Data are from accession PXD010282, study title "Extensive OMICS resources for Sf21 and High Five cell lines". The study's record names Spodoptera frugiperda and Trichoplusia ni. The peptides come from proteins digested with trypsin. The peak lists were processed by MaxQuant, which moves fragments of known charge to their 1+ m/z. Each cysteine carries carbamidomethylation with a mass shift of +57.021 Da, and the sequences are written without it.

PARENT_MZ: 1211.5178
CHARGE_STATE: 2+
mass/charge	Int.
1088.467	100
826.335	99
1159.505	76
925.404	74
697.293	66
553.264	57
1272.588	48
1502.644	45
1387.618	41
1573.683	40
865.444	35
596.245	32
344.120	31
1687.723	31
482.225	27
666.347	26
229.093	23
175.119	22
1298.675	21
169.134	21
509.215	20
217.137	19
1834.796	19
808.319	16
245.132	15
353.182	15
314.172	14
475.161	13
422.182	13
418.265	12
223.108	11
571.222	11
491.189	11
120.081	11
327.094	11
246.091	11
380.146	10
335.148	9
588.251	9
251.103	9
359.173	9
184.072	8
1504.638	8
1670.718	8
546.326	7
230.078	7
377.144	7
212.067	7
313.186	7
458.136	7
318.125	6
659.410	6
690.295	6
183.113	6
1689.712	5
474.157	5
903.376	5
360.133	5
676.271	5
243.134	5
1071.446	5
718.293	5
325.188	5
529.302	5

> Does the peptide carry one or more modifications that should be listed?
No reportable modification.

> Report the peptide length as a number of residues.
21 residues in total.

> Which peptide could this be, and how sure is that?
LMNNDFNADDLAYVETSSSCR, 0.99

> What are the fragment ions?
175.12: y(1); 335.15: y(2); 422.18: y(3); 509.22: y(4); 596.25: y(5); 697.29: y(6); 826.34: y(7); 925.40: y(8); 1088.47: y(9); 1159.51: y(10); 1272.59: y(11); 1387.62: y(12); 1502.64: y(13); 1573.68: y(14); 1687.72: y(15); 1834.80: y(16); 245.13: b(2); 359.17: b(3); 318.13: y(2)-NH3; 808.32: y(7)-H2O; 1071.45: y(9)-NH3; 571.22: b(5)-NH3; 718.29: b(6)-NH3; 217.14: a(2); 229.09: NN internal; 230.08: ND internal; 246.09: MN internal; 344.12: NND internal; 360.13: MNN internal; 377.14: NDF internal; 475.16: MNND internal; 491.19: NNDF internal; 120.08: F immonium

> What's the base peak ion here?
m/z 1088.467: y(9), the last 9 residues (YVETSSSCR), charge 1+.

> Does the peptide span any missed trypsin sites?
There are none.

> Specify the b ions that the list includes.
b2 and b3.

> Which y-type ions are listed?
y1, y2, y3, y4, y5, y6, y7, y8, y9, y10, y11, y12, y13, y14, y15 and y16.